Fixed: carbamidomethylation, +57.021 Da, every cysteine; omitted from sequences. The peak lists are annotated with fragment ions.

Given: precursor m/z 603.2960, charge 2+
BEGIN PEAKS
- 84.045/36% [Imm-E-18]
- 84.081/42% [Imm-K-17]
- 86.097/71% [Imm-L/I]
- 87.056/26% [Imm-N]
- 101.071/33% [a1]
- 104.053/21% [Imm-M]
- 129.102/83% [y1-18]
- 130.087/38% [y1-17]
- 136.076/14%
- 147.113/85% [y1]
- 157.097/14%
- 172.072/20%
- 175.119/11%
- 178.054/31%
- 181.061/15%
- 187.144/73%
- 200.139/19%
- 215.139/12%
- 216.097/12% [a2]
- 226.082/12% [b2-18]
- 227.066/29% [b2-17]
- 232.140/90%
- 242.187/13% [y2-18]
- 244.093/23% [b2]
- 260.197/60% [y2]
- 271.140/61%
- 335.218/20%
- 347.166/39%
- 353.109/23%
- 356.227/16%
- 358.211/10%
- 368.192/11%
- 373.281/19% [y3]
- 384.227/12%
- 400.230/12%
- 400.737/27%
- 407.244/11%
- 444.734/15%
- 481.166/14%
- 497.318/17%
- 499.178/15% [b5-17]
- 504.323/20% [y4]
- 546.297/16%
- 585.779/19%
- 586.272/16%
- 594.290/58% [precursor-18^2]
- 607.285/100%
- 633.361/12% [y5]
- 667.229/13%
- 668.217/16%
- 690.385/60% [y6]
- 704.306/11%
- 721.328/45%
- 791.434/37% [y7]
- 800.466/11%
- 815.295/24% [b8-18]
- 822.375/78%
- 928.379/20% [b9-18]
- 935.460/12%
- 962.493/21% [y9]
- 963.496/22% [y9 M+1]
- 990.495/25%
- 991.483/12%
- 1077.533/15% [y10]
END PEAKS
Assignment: QDGNTGEMILK (confidence 99%)
Molecular formula: C49H84N14O19S
Calculated mass: 1204.5758 Da
Precursor error: +1.4 ppm
Cleavages seen: 9 of 10
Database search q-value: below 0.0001
Species: Staphylococcus aureus
Observed mass: 1204.577 Da
Order taken from the database: G3-N4

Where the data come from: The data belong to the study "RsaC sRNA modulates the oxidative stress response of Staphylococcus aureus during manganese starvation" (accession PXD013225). Sampled organism(s): Staphylococcus aureus. Experimental condition: material: cytoplasmic proteins; method: label-free nanoLC-MS/MS. The proteins had been digested by trypsin.